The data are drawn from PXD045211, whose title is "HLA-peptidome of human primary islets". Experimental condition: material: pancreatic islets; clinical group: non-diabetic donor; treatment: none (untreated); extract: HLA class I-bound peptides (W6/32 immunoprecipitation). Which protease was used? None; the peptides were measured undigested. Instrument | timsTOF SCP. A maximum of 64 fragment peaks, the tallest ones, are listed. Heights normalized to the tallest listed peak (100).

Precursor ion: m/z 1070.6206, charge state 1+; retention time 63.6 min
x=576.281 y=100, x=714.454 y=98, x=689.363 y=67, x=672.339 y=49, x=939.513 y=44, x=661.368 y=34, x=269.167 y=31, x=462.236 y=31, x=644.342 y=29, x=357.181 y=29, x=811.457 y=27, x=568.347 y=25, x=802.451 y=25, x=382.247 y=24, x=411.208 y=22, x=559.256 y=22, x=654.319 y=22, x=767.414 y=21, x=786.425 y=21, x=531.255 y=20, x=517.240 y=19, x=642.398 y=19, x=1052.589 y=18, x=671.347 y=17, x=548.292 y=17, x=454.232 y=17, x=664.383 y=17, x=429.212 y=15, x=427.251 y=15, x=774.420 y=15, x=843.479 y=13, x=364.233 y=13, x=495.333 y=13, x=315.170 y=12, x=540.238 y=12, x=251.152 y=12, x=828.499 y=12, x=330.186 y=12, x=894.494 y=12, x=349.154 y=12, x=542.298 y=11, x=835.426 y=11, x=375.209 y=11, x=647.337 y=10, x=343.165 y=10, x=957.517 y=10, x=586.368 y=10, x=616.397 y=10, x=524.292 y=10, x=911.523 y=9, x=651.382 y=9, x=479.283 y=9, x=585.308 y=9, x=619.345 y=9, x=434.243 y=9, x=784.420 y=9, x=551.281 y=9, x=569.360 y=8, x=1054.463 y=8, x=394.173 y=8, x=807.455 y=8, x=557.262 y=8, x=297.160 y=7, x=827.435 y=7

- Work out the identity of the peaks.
  y3+ +IHL = 382.247; y4+ +L = 495.333; y5+ +F = 642.398; y7+ +SN = 843.479; b3+ +NLS = 315.170; b4+ +N = 429.212; b5+ +F = 576.281; b6+ +L = 689.363; b7+ +I = 802.451; b8+ +H = 939.513; y2-H2O+ = 251.152; y3-H2O+ = 364.233; b5-NH3+ = 559.256; b6-NH3+ = 672.339; a5+ = 548.292; a6+ = 661.368; a8+ = 911.523; precursor-H2O+ = 1052.589; SNF internal = 349.154; NFL internal = 375.209; LSNF internal = 462.236

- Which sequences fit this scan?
  NLSNFLIHL, 0.99